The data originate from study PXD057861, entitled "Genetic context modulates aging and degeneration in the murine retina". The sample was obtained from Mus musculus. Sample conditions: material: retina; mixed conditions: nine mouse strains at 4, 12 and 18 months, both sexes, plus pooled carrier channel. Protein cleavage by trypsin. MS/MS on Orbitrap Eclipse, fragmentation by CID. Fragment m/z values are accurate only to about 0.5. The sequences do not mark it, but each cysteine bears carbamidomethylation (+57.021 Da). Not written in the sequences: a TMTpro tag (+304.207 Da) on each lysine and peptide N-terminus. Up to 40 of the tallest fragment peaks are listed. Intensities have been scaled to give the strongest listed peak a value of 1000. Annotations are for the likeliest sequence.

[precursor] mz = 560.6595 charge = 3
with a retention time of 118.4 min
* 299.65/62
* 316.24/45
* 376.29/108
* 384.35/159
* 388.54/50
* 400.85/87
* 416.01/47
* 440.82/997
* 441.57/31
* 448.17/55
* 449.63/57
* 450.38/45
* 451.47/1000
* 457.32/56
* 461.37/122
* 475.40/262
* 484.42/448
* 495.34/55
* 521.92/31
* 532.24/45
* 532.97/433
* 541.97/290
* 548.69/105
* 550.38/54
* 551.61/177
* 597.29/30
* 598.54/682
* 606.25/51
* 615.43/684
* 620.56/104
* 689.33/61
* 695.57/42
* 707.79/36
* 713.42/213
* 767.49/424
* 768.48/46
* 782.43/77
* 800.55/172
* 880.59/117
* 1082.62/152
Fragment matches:
376.29 b1+
384.35 b4++
400.85 y4++
440.82 b5++
451.47 y1+
457.32 y5++
475.40 b6-H2O++
484.42 b6++
521.92 y6-H2O++
532.97 b7-H2O++
541.97 b7++
598.54 y2+
615.43 b8++
620.56 b3+
713.42 y3+
767.49 b4+
768.48 b4+ isotope
800.55 y4+
880.59 b5+
1082.62 b7+
Putative peptide: APFFLSDFK, 99%
Mass error: -0.8 ppm | Explained intensity: 84% | Backbone bonds with an ion: 7 of 8 | Protein match: Sodium bicarbonate cotransporter 3 (Slc4a7, Q8BTY2) | Taxon: Mus musculus | Neutral mass: 1678.957 Da | Order not shown by the fragments: P2-F3